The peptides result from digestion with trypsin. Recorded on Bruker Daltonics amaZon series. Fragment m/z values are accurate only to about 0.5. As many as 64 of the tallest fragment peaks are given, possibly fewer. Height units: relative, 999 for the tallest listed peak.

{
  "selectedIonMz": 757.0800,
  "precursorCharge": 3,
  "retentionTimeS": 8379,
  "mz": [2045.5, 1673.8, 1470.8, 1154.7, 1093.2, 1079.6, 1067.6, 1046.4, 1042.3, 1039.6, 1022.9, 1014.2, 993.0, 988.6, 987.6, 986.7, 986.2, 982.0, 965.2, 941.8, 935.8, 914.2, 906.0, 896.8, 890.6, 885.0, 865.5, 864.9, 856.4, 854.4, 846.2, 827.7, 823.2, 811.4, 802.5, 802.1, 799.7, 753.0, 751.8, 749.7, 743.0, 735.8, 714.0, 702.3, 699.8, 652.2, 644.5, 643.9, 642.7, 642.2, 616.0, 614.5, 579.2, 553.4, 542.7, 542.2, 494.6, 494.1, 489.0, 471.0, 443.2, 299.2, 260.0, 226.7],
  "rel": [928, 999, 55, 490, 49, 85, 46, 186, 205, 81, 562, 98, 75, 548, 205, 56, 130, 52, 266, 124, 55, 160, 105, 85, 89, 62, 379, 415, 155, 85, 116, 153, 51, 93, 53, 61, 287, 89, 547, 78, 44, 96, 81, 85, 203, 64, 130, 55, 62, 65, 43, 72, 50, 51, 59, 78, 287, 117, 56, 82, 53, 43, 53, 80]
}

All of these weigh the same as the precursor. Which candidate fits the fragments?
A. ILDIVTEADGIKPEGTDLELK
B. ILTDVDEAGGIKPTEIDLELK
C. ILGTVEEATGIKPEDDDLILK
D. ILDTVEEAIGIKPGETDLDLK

D - ILDTVEEAIGIKPGETDLDLK. Matching b and y ions: 3 for A, 6 for B, 3 for C and 16 for D.

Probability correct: 0.99
Labelled peaks: 260.0 [y2]; 443.2 [b4]; 494.6 [y9++]; 542.2 [b5]; 642.2 [b12++]; 699.8 [y13++]; 735.8 [y14++]; 799.7 [y15++]; 864.9 [y16++]; 890.6 [y8]; 914.2 [y17++]; 987.6 [y9]; 1154.7 [b11]